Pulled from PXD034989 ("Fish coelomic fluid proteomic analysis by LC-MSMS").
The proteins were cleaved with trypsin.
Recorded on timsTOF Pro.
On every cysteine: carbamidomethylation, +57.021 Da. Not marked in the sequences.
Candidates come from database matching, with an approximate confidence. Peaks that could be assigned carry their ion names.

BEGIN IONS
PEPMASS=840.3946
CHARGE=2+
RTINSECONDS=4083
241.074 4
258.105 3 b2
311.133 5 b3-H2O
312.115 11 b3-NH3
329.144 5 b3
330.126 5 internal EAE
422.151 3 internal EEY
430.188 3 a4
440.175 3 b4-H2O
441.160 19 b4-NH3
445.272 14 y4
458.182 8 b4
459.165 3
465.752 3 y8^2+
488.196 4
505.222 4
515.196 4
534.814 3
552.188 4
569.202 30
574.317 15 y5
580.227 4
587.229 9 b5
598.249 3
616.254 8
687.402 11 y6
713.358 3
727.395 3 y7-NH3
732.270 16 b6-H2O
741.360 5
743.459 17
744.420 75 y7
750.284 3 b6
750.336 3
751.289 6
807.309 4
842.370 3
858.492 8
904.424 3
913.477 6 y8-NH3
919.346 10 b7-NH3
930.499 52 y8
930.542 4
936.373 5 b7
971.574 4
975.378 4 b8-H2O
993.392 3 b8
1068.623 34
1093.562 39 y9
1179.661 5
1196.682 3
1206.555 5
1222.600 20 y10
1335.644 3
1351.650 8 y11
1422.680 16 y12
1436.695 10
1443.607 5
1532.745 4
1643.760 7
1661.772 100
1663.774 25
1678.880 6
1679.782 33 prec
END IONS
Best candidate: QEAEEYWGIENLAK
Posterior probability: 0.99
Close rivals: none
Modifications: none | Molecular formula: C75H110N18O26 | Calculated mass: 1678.7839 Da | Mass error: -5.5 ppm | Explained intensity: 55% | From protein: Complement component C8 beta chain (LOC116045616, A0A8D0AA01) | Protein positions: 164-177 | Residues whose order the peaks leave open: Q1-E2, N11-K14